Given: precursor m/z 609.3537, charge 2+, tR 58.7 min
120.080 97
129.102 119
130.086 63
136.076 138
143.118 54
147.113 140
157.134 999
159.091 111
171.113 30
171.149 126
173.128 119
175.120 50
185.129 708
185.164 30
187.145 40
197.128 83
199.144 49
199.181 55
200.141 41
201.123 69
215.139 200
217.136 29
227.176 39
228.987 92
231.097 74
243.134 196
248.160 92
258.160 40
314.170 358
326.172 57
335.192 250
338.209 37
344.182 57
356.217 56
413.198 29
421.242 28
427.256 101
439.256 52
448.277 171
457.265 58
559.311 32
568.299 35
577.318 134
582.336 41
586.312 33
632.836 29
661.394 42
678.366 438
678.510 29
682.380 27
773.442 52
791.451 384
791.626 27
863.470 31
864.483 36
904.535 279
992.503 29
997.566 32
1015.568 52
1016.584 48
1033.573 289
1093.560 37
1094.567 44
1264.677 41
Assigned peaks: y1 +K = 147.113, y2 +T = 248.160, y3 +S = 335.192, y4 +I = 448.277, y5 +Q(+0.98) = 577.318, y6 +T = 678.366, y7 +L = 791.451, y8 +L = 904.535, y9 +E = 1033.573, b2 +AL = 185.129, b3 +E = 314.170, b4 +L = 427.256, y1-H2O = 129.102, y1-NH3 = 130.086, y5-H2O = 559.311, y7-H2O = 773.442, y9-H2O = 1015.568, a2 = 157.134, IS-CO internal = 173.128, LT-CO internal = 187.145, LT-H2O internal = 197.128, LL-CO internal = 199.181, IS internal = 201.123, LT internal = 215.139, LL internal = 227.176, TQ(+0.98) internal = 231.097, LE internal = 243.134, LTQ(+0.98)-H2O internal = 326.172, LEL-H2O internal = 338.209, LTQ(+0.98) internal = 344.182, LEL internal = 356.217, ELLT internal = 457.265
Call: ALELLTQ(+0.98)ISTK - secure
Chemical formula: C54H96N12O19
Theoretical neutral mass: 1216.6915 Da
Error: +1.1 ppm
Intensity explained: 79%
Cleavages seen: 9 of 10

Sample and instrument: Sample details: organism: Metallosphaera javensis and Candidatus Micrarchaeota ARM-1; material: whole cells; treatment: co-culture with symbiont ARM-1. For digestion, trypsin was used. The mass spectrometer used was Orbitrap Exploris 480, with HCD as the fragmentation method.